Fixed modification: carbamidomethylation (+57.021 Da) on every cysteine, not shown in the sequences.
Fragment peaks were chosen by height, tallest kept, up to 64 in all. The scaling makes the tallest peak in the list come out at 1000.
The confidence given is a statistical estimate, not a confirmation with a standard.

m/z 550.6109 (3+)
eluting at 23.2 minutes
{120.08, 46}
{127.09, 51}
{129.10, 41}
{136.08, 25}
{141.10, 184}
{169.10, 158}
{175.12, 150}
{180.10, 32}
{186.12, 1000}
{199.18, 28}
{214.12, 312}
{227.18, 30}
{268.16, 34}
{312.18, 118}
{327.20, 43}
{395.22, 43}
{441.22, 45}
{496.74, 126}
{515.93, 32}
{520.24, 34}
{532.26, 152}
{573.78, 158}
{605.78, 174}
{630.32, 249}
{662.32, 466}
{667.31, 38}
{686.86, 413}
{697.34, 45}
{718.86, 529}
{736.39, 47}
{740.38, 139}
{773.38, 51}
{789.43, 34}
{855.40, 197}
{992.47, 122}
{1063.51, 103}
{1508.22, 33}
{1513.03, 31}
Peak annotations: 175.12 = y1, 186.12 = a2, 199.18 = internal IL-CO, 214.12 = b2, 227.18 = internal IL, 312.18 = y2, 327.20 = b3, 441.22 = y3, 496.74 = y7++, 532.26 = y8++, 573.78 = y9-CH4SO++, 605.78 = y9++, 630.32 = y10-CH4SO++, 662.32 = y10++, 686.86 = y11-CH4SO++, 718.86 = y11++, 740.38 = y5, 855.40 = y6, 992.47 = y7, 1063.51 = y8
Match: NVILM[Oxidation]AHDGK[GG]EHR (99%)
Molecular formula: C68H112N24O22S | Precursor mass error: +0.3 ppm | Intensity explained: 83% | Bond coverage: 10 of 12 | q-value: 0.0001 | Source protein: WD repeat-containing protein 7 (Wdr7, Q920I9) | Order taken from the database: N1-V2, G9-K10

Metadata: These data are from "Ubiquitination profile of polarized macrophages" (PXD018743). This one is from Mus musculus. Recorded for this sample: material: macrophages; treatment: vehicle (PBS); extract: K-ε-GG ubiquitin remnant peptide enrichment. Digest: trypsin. For these measurements the instrument was Q Exactive and fragmentation was done by HCD.